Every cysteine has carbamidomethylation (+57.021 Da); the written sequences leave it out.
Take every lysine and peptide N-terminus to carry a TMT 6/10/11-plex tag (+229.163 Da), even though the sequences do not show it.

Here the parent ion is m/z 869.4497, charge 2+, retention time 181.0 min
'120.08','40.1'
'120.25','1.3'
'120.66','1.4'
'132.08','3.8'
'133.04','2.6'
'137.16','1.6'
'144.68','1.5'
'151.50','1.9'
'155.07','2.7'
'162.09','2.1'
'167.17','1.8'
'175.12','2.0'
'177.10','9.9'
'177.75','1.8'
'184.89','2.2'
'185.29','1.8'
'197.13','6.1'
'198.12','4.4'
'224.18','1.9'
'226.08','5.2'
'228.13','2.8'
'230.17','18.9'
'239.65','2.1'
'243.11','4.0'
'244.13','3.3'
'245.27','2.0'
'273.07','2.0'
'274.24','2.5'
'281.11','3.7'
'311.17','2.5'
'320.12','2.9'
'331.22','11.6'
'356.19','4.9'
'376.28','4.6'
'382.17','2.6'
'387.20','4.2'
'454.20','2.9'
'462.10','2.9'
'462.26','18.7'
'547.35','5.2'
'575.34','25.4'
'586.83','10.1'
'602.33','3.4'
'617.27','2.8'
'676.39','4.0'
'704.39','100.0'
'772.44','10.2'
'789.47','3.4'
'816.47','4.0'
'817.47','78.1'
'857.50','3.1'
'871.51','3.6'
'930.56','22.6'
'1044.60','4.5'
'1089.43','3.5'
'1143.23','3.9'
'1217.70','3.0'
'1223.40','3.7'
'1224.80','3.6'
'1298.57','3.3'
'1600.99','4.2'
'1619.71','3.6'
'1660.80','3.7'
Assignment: TMLELLNQLDGFD
Estimated confidence: 0.65
Other possibilities: TMLELINQLDGFD (prob. 0.35)
I/L variants: identical fragment masses.
Neutral mass: 1736.885 Da
Fragment assignments (best match): b4 at 704.39, b5 at 817.47, imm F at 120.08, b3 at 575.34, b6 at 930.56, tag ion at 230.17, b2 at 462.26, b1 at 331.22, a3 at 547.35, int LNQ at 356.19, b7 at 1044.60, a4 at 676.39, int NQ at 243.11, y2 at 281.11, a5 at 789.47, y3-H2O at 320.12, int LN at 228.13

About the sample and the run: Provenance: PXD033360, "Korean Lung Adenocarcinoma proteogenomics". Sample organism: Homo sapiens. Sample conditions: material: lung tissue; clinical group: never-smoker lung adenocarcinoma without EGFR or ALK alteration; extract: tryptic peptides, high-pH reversed-phase fraction, global proteome; fraction: 6. Peptides were generated by digestion with trypsin. The measurements used Q Exactive as the mass spectrometer and HCD for fragmentation.